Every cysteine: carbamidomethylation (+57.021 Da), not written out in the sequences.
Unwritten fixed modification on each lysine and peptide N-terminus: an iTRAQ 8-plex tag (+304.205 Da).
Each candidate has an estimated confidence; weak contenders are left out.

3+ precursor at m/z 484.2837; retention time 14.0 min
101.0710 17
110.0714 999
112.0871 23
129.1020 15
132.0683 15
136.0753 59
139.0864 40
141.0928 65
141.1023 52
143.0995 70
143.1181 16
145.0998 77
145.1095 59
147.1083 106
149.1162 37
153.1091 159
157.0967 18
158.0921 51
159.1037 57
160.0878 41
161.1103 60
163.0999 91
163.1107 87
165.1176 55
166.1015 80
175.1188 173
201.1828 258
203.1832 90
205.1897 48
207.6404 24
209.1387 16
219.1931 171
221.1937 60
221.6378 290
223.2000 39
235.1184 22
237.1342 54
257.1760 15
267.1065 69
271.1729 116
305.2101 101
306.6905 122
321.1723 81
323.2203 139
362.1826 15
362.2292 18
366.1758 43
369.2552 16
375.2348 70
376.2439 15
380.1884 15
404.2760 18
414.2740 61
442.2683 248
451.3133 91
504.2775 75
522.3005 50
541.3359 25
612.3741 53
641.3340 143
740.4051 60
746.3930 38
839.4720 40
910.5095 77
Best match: HVAVVHELSR
Reliability: near certain, 99%
Competing matches: none in contention
Modifications: only the fixed ones; Elemental formula: C57[13C]7H107N20[15N]O17; Precursor mass error: -4.6 ppm; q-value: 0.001; Protein match: Uncharacterized protein (PCOR1329_LOCUS58064, A0ABN9VHN2); Neutral mass: 1449.829 Da
What each peak is:
- 175.1188: y1
- 375.2348: y3
- 504.2775: y4
- 641.3340: y5
- 321.1723: y5^2
- 740.4051: y6
- 839.4720: y7
- 910.5095: y8
- 442.2683: b1
- 221.6378: b1^2
- 541.3359: b2
- 271.1729: b2^2
- 612.3741: b3
- 306.6905: b3^2
- 158.0921: y1-NH3
- 414.2740: a1
- 209.1387: int(VH-CO)
- 237.1342: int(VH)
- 267.1065: int(HE)
- 366.1758: int(VHE)
- 110.0714: imm H
- 112.0871: imm R-NH3
- 305.2101: whole tag

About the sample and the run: The sample was obtained from Prorocentrum donghaiense. The sample: material: cells; medium: K medium in filtered seawater (30 psu); itraq mix: 19, 22, 25 and 28 °C, two biological replicates each. Enzyme: trypsin. How were the spectra acquired? On Q Exactive, using HCD.